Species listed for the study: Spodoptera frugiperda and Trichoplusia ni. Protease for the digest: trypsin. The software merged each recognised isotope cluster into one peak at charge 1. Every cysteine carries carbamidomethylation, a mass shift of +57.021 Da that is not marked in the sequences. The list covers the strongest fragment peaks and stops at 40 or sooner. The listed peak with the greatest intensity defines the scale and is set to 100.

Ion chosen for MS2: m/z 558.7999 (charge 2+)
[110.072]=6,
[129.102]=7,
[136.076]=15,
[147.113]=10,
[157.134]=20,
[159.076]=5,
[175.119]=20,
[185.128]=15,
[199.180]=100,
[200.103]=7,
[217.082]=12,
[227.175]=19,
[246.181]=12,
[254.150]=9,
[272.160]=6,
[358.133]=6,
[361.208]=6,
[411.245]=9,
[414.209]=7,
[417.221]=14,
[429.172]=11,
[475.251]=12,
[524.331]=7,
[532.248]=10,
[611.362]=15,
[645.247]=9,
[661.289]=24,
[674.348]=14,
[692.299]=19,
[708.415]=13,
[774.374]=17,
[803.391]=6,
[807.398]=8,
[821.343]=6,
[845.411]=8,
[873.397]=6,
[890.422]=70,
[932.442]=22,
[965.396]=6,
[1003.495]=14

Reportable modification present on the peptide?
No, none to report.

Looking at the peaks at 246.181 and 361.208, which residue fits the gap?
Between the peaks lies a gap of 115.027, matching aspartate (D), for which the residue mass is 115.027.

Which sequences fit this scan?
IISEAQNDVK
Estimated probability: 99%

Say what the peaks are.
| m/z | ion |
|---|---|
| 129.102 | y1-H2O |
| 147.113 | y1 |
| 199.180 | a2 |
| 200.103 | internal-AQ |
| 217.082 | internal-SE |
| 227.175 | b2 |
| 246.181 | y2 |
| 358.133 | internal-QND |
| 361.208 | y3 |
| 429.172 | internal-AQND |
| 475.251 | y4 |
| 674.348 | y6 |
| 803.391 | y7 |
| 873.397 | y8-NH3 |
| 890.422 | y8 |

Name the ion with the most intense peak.
At m/z 199.180: a2, corresponding to the first 2 residues (II), charge 1+, minus CO.